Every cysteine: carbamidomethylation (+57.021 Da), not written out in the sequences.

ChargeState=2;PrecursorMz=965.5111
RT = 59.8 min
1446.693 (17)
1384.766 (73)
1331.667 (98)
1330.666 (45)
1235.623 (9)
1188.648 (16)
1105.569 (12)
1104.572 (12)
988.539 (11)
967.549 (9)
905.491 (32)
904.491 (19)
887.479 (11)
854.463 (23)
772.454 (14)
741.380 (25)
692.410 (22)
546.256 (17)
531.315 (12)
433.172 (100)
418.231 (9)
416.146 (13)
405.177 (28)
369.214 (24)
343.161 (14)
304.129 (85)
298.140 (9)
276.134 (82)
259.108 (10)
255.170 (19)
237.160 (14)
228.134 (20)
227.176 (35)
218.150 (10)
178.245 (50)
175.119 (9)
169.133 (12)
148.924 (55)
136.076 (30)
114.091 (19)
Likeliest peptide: [Delta:H(2)C(2)]-NYELPVSLTDQIIAEAK (85%) / anything else (15%)
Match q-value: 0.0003
Measured neutral mass: 1929.008 Da
Ions assigned: {"136.076": "imm Y", "218.150": "y2", "227.176": "internal-II", "276.134": "a2", "304.129": "b2", "405.177": "a3", "416.146": "b3-NH3", "418.231": "y4", "433.172": "b3", "531.315": "y5", "546.256": "b4", "772.454": "y7", "887.479": "y8", "988.539": "y9", "1188.648": "y11", "1384.766": "y13"}

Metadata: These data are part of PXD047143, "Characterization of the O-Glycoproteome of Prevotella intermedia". Sampled organism(s): Prevotella intermedia ATCC 25611 = DSM 20706. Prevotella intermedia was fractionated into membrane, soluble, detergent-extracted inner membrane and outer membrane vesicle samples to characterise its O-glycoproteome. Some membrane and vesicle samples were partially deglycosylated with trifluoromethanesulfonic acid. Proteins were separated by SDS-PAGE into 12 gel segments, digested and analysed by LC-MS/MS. The sample: strain: ATCC 25611. Peptides were generated by digestion with trypsin. The peptides were measured on Orbitrap Fusion Lumos.